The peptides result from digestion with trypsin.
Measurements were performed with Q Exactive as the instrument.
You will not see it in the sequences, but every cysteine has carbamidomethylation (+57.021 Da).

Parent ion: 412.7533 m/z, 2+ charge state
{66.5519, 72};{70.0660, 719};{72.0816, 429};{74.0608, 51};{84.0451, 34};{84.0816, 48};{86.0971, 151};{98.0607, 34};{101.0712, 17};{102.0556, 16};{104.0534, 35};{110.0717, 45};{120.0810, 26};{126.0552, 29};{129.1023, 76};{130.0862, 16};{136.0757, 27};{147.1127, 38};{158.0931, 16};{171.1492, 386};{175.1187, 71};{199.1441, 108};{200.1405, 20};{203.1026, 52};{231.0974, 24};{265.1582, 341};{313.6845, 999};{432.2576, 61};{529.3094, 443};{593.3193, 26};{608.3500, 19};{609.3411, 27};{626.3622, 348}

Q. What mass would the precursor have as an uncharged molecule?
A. From (m/z − 1.00728) × 2 we get 823.492 Da.

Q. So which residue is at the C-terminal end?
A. R (arginine).

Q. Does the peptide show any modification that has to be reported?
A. No reportable modification.

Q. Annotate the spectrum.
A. 175.12 y1+ +R; 432.26 y4+ +GTV; 529.31 y5+ +P; 265.16 y5++; 626.36 y6+ +P; 313.68 y6++; 199.14 b2+ +VV; 158.09 y1-NH3+; 608.35 y6-H2O+; 609.34 y6-NH3+; 171.15 a2+; 70.07 immonium P; 72.08 immonium V; 74.06 immonium T

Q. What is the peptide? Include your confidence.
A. VVPPGTVR
Confidence: 0.99
Runners-up: none

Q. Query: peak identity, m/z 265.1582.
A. The peak at m/z 265.1582 is y5++: the last 5 residues (PGTVR), charge 2+.

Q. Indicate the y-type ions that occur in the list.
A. y1, y4, y5 and y6.

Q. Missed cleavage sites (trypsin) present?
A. No.